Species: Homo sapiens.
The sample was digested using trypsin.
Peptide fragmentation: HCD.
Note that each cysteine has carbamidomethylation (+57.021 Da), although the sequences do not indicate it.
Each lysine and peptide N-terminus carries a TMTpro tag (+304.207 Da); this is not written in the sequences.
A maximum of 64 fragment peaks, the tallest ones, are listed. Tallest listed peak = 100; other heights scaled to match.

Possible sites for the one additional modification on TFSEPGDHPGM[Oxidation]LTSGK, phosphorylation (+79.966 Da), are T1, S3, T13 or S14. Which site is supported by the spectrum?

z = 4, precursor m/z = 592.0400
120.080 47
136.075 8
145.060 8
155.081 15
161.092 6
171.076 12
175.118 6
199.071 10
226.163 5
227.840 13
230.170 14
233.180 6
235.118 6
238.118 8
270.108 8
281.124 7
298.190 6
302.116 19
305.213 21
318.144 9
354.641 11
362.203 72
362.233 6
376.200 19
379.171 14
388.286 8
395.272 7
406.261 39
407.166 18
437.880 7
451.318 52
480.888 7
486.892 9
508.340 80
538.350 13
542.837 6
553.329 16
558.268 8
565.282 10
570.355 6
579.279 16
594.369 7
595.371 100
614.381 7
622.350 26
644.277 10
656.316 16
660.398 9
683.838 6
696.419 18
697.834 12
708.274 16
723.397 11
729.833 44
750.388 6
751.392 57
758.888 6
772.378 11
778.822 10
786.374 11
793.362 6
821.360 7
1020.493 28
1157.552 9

The site is S3, that is, TFS[Phospho]EPGDHPGM[Oxidation]LTSGK. b1 at 406.261 and b2 at 553.329: consistent with S3, not with T1. What is seen for y4 at 696.419, y12^2 at 758.888 and b11^2 at 778.822 fits S3 and does not fit T13. What is seen for y3 at 595.371, y4 at 696.419 and b11^2 at 778.822 fits S3 and does not fit S14.

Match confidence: very high, 99%
Fragment ions: Imm-F at 120.080, internal SG at 145.060, internal PG at 155.081, y1^2 at 226.163, internal HP at 235.118, internal PGD at 270.108, y3^2 at 298.190, internal PGM[Oxidation] at 302.116, whole tag at 305.213, b1 at 406.261, internal PGDH at 407.166, y1 at 451.318, y2 at 508.340, b2 at 553.329, b8-H3PO4^2 at 579.279, y3 at 595.371, b3-H3PO4 at 622.350, b10-H3PO4^2 at 656.316, y4 at 696.419, b11-H3PO4^2 at 729.833, b4-H3PO4 at 751.392, y12^2 at 758.888, b11^2 at 778.822, b12-H3PO4^2 at 786.374, b7-H3PO4 at 1020.493, b8-H3PO4 at 1157.552